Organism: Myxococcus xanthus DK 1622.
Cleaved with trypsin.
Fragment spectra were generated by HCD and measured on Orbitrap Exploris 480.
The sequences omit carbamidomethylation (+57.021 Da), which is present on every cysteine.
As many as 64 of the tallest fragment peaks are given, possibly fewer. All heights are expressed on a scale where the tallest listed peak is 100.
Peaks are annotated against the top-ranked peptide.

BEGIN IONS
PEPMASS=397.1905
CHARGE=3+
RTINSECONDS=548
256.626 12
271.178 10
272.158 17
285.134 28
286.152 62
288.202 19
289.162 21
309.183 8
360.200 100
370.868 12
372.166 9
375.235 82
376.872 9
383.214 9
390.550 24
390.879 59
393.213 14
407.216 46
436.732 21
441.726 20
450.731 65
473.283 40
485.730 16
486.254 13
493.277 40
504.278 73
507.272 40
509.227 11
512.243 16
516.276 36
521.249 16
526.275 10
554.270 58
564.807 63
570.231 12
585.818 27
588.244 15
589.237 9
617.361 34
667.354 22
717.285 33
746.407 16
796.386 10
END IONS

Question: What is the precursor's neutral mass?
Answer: Taking the proton mass 1.00728 off the m/z and then multiplying by 3 gives 1188.550 Da.

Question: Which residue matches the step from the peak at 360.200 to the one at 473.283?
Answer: A difference of 113.083 is observed; it matches leucine or isoleucine (L/I), residue mass 113.084.

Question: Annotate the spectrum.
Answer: y(2) (289.162) | y(3) (360.200) | y(4) (473.283) | b(2) (285.134) | b(3) (372.166) | b(5) (588.244) | b(6) (717.285) | b(5)-18 (570.231)

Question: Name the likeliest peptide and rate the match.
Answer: FHSSEELANR (prob. 0.99)
Probably mixed in: RREELESIR (3+), giving y(2) (288.202) | y(3) (375.235) | y(4) (504.278) | y(5) (617.361) | y(6) (746.407)